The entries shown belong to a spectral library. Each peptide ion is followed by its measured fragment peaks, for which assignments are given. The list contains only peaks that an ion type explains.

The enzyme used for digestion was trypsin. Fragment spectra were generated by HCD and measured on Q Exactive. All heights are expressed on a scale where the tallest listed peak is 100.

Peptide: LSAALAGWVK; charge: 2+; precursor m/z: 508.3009
72.081	16	immonium V
84.081	7	immonium K-NH3
86.097	100	immonium L/I
115.087	3	internal AA-CO
129.102	7	y1-H2O
130.086	4	y1-NH3
131.082	3	internal SA-CO
143.081	2	internal AA
147.113	7	y1
157.133	2	internal AL-CO
159.076	4	internal SA
159.091	4	immonium W
173.128	19	a2
183.113	14	b2-H2O
185.128	2	internal AL
201.123	17	b2
230.113	5	internal SAA
244.107	3	internal GW
246.181	6	y2
254.149	13	b3-H2O
256.165	2	internal AAL
272.160	5	b3
315.144	5	internal AGW
315.202	2	a4
325.188	1	b4-H2O
343.196	4	b4
414.213	2	internal AGWV
428.228	1	internal LAGW
432.260	3	y3
489.281	8	y4
560.318	11	y5
673.403	8	y6
744.439	7	y7
815.476	9	y8
902.508	8	y9
Assignment confidence: very high, 99%

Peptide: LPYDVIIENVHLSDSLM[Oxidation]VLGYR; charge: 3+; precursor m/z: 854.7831
183.149	42	a2
211.144	46	b2
328.186	19	internal DVI
357.177	15	internal IEN
376.150	100	internal PYD
378.165	22	internal YDV
395.204	23	y3
447.224	29	internal SLM[Oxidation]V
456.244	9	internal IENV
475.219	55	internal PYDV
489.235	32	b4
491.250	13	internal YDVI
508.288	15	y4
560.308	25	a5
588.303	41	b5
607.357	11	y5
647.345	10	b11²⁺
647.846	12	b11²⁺+i
671.859	12	y12-CH4SO²⁺
672.361	13	y12-CH4SO²⁺+i
690.395	8	y6-CH4SO
701.387	15	b6
703.857	23	y12²⁺
754.393	9	y6
817.085	8	y21³⁺
817.421	14	y21³⁺+i
874.936	14	y15²⁺
890.510	21	y8-CH4SO
899.481	11	y16-CH4SO²⁺
899.980	17	y16-CH4SO²⁺+i
931.478	26	y16²⁺
954.505	19	y8
988.020	29	y17²⁺
1005.548	20	y18-CH4SO²⁺
1037.557	10	y18²⁺
1038.058	17	y18²⁺+i
1063.067	15	y19-CH4SO²⁺
1069.538	12	y9
1092.567	57	y10-CH4SO
1095.067	23	y19²⁺
1095.569	46	y19²⁺+i
1144.602	14	y20-CH4SO²⁺
1156.563	56	y10
1176.599	17	y20²⁺
1177.103	30	y20²⁺+i
1205.653	45	y11-CH4SO
1269.651	38	y11
1342.713	38	y12-CH4SO
1406.710	37	y12
1684.865	9	y15-CH4SO
1748.872	8	y15
Assignment confidence: very high, 99%

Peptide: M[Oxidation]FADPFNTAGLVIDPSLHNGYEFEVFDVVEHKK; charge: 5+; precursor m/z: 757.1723
262.118	31	internal FN
266.161	21	internal HK
267.117	41	a2
270.181	55	internal GLV
275.207	17	y2
277.118	13	internal EF
295.111	36	b2
328.186	25	internal VID
341.218	15	internal AGLV
359.171	27	internal PFN
366.148	23	b3
412.266	40	y3
417.176	17	b4-CH4SO
435.235	13	internal PSLH
481.175	82	b4
501.274	25	y8²⁺
541.309	27	y4
578.227	54	b5
640.377	40	y5
661.297	14	b6-CH4SO
725.295	65	b6
739.446	39	y6
797.054	13	y20³⁺
797.388	25	y20³⁺+i
834.748	19	y21³⁺
839.339	36	b7
854.472	59	y7
922.377	19	b8-H2O
940.385	15	b8
988.974	34	y16²⁺
1001.542	83	y8
1051.423	17	b10-NH3
1068.446	35	b10
1100.610	39	y9
1129.057	21	y19-NH3²⁺
1137.563	100	y19²⁺
1195.076	33	y20²⁺
1229.654	19	y10
1251.619	22	y21²⁺
1252.120	40	y21²⁺+i
1376.721	15	y11
Assignment confidence: very high, 99%

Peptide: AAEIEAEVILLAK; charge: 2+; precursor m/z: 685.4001
102.055	52	immonium E
115.087	50	a2
129.102	49	y1-H2O
130.086	19	y1-NH3
143.082	100	b2
147.113	36	y1
200.139	9	y2-H2O
201.124	16	y2-NH3
218.150	22	y2
272.124	81	b3
300.156	11	internal AEV
314.171	12	internal AEI
331.233	20	y3
357.213	9	a4
385.207	8	b4
413.239	10	internal AEVI
429.198	11	internal EAEV
443.215	7	internal AEIE
444.317	17	y4
557.404	13	y5
656.471	13	y6
785.519	13	y7
856.549	33	y8
985.592	33	y9
1098.676	11	y10
Assignment confidence: very high, 99%